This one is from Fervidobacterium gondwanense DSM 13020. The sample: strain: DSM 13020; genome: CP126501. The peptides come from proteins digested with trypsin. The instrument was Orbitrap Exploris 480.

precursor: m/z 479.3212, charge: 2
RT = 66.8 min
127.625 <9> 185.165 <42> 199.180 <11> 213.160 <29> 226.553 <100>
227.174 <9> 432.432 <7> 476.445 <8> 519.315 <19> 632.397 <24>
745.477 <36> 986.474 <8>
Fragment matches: 519.315 = y5; 632.397 = y6 +L; 745.477 = y7 +I; 213.160 = b2 +VL; 185.165 = a2; 199.180 = LI-CO internal; 227.174 = LI internal
Match: VLILGLTTK, probability 90%
Modified residues: none
Molecular formula: C45H84N10O12
Mass error: +0.9 ppm
Explained intensity: 56%
Backbone bonds with an ion: 3 of 8
Stretches of unproven order: V1-L2, G5-K9